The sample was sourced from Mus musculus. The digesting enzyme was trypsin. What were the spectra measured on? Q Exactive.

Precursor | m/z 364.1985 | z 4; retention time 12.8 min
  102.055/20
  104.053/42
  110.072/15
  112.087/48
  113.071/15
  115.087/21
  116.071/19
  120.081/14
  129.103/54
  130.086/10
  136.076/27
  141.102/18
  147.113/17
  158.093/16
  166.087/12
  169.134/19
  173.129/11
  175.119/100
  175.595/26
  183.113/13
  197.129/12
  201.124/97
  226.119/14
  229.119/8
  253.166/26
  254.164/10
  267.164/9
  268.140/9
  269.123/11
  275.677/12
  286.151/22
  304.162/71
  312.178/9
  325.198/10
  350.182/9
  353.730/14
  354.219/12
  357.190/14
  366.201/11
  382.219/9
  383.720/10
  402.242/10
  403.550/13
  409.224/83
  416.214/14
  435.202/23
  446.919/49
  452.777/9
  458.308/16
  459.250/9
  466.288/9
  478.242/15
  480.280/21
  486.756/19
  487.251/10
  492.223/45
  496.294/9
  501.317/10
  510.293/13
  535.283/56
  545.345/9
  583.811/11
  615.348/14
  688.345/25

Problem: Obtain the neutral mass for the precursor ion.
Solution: 1452.765 Da, i.e. (m/z − 1.00728) × 4.

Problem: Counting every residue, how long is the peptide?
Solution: Residue count: 12.

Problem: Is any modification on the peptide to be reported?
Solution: None.

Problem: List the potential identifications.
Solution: DLRPQRPVGMER
Confidence: 99%
Alternatives: none

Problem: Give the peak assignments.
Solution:
immonium E	102.055
immonium M	104.053
immonium R-17	112.087
y(1)-17	158.093
int. PV-28	169.134
y(1)	175.119
int. PV	197.129
a(2)	201.124
int. PQ	226.119
b(2)	229.119
y(2)-18	286.151
y(2)	304.162
y(9)^3+	357.190
int. RPQ	382.219
b(6)^2+	383.720
y(10)^3+	409.224
y(3)	435.202
y(11)^3+	446.919
y(8)-17^2+	478.242
y(8)^2+	486.756
y(4)	492.223
b(9)^2+	510.293
y(9)^2+	535.283
y(6)	688.345

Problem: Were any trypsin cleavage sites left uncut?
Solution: It has none.